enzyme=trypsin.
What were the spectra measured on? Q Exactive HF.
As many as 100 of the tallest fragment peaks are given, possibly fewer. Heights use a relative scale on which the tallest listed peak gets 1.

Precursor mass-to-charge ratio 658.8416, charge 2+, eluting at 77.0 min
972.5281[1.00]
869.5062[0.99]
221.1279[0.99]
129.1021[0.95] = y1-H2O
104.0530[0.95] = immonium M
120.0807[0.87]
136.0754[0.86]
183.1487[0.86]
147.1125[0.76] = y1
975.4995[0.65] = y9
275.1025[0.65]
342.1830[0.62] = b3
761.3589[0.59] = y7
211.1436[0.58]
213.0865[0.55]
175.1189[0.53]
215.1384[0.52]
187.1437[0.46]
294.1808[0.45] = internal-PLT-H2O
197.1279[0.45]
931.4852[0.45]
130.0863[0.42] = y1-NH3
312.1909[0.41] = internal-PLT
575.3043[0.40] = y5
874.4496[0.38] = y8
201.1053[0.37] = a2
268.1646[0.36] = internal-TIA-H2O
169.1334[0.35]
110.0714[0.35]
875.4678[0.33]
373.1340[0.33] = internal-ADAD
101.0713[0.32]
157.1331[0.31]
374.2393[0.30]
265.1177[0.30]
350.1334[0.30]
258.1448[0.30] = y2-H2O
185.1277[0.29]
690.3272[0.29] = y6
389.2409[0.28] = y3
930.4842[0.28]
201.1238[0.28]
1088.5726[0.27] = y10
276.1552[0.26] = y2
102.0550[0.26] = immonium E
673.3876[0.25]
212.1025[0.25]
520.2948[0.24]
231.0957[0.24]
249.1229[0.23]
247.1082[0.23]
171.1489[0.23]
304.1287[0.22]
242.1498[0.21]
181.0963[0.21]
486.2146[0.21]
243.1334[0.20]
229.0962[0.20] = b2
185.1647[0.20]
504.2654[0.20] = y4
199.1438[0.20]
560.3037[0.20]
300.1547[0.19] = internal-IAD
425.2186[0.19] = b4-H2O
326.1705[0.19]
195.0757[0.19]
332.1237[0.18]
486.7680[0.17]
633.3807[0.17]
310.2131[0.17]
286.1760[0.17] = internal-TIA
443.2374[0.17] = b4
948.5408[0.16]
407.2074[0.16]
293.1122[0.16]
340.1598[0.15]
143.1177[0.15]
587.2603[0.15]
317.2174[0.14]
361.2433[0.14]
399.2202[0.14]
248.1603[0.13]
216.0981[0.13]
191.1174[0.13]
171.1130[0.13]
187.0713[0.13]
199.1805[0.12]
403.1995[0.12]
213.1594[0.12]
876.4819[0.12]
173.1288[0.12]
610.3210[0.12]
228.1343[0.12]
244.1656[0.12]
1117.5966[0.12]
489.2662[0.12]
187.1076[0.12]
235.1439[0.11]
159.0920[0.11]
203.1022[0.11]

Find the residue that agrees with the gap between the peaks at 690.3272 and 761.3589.
Peak-to-peak difference 71.0317; matches alanine (A), residue mass 71.0371.

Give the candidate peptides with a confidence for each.
MPLTIADADIEK - firm, 99%
Probably co-isolated: EYGVPVIADGGIK (2+), giving b2 293.1122, y3 317.2174, b3 350.1334, y4 374.2393, y5 489.2662, y6 560.3037, y7 673.3876, y9 869.5062